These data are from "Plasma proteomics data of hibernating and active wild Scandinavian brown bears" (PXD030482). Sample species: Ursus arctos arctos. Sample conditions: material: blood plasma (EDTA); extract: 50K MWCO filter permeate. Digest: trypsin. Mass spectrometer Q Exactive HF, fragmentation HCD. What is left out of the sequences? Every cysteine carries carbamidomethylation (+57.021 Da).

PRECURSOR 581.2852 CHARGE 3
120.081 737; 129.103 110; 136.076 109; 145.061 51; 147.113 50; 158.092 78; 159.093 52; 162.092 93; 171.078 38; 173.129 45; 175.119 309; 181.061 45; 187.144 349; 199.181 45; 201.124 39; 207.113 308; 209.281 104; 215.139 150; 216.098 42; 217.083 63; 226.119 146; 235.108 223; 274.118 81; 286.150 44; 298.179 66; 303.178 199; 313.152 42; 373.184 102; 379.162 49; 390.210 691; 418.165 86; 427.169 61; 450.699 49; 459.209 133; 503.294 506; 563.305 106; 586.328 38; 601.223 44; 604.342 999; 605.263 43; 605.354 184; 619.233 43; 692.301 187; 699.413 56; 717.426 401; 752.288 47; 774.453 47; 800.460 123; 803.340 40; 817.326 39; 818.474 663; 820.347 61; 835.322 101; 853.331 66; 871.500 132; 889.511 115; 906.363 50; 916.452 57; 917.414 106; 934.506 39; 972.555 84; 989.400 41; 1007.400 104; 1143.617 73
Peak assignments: 175.12 = y1+ +R, 303.18 = y3+ +GA, 390.21 = y4+ +S, 503.29 = y5+ +I, 604.34 = y6+ +T, 717.43 = y7+ +L, 818.47 = y8+ +T, 889.51 = y9+ +A, 235.11 = b2+ +FS, 379.16 = b4+ +GS, 752.29 = b8+, 853.33 = b9+ +T, 158.09 = y1-NH3+, 286.15 = y3-NH3+, 373.18 = y4-NH3+, 586.33 = y6-H2O+, 699.41 = y7-H2O+, 800.46 = y8-H2O+, 871.50 = y9-H2O+, 972.56 = y10-H2O+, 1143.62 = y12-H2O+, 274.12 = b3-H2O+, 835.32 = b9-H2O+, 906.36 = b10-H2O+, 1007.40 = b11-H2O+, 207.11 = a2+, 145.06 = internal SG, 173.13 = internal IS-CO, 187.14 = internal TL-CO, 201.12 = internal IS, 215.14 = internal TL, 216.10 = internal NT, 120.08 = immonium F
Likeliest peptide: FSGSN(deam)SGNTATLTISGAR
Match probability: 0.65
Next best: FSGSNSGN(deam)TATLTISGAR (0.30)